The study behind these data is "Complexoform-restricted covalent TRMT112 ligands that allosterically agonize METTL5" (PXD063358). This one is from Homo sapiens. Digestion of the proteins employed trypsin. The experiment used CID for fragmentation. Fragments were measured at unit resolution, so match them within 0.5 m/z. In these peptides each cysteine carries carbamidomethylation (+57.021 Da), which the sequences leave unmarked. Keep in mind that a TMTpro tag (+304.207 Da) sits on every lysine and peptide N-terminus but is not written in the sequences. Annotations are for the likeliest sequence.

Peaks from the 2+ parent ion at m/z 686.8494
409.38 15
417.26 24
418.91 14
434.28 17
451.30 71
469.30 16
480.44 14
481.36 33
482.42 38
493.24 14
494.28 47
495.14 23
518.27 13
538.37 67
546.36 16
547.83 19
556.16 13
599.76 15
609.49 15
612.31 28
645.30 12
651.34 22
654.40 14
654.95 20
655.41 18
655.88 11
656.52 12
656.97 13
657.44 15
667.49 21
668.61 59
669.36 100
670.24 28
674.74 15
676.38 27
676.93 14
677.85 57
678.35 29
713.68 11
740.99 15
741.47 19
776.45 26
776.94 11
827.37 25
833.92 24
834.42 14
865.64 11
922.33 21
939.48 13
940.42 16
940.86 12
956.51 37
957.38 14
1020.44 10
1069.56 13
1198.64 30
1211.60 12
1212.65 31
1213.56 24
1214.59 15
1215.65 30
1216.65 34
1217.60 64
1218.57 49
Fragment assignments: 417.26 is y3 +IER, 546.36 is y4 +E, 776.45 is y6 +TE, 939.48 is y7 +Y, 434.28 is b1 +E, 827.37 is b4 +YTE, 956.51 is b5 +E, 1069.56 is b6 +I, 1198.64 is b7 +E, 677.85 is precursor-H2O^2+, 957.38 is b5 M+1
Top candidate: EYTEEIER, probability 0.98
Modifications: only the fixed ones
Formula: C53[13C]7H94N12[15N]2O22
Theoretical neutral mass: 1371.6843 Da
Precursor mass error: -0.0 ppm
Bonds covered: 6 of 7
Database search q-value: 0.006